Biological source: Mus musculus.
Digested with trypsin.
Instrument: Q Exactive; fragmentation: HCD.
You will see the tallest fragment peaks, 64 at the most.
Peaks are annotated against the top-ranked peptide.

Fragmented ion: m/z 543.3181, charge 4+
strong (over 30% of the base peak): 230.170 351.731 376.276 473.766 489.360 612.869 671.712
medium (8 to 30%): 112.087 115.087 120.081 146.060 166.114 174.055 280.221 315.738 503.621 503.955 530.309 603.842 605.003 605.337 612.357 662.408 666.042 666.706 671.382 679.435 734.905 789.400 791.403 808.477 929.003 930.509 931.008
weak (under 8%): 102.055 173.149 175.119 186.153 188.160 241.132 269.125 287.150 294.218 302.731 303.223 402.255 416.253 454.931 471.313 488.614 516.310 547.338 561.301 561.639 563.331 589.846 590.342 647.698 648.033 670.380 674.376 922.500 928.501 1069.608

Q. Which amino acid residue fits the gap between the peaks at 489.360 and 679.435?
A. Here the gap is 190.075, a match for tryptophan (W) with oxidation to kynurenine with its residue mass of 190.074.

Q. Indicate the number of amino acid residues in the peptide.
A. Residue count: 11.

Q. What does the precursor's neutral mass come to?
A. 2169.243 Da, the result of (m/z minus 1.00728) times 4.

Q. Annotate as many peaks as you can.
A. y1 at 376.28 | y2 at 489.36 | y3 at 679.44 | y4 at 808.48 | y7(2+) at 612.87 | y8(2+) at 670.38 | y9(2+) at 734.91 | b1(2+) at 294.22 | b2(2+) at 351.73 | b3(2+) at 416.25 | b4(2+) at 473.77 | b5(2+) at 530.31 | b6(2+) at 603.84 | b7(3+) at 454.93 | b9(3+) at 561.30 | y3-17 at 662.41 | imm E at 102.06 | imm R-17 at 112.09 | imm F at 120.08 | tag ion at 230.17 | b9(3+) iso1 at 561.64

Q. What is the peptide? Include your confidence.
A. [TMT6plex]-K[TMT6plex]DEDLFREW[Trp->Kynurenin]LK[TMT6plex] (90%)

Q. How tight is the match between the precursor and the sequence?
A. The calculated m/z comes out at 543.3173, for an error of +1.4 ppm.

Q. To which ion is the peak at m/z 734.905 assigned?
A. m/z 734.905 is y9(2+): the last 9 residues (EDLFREWLK), charge 2+.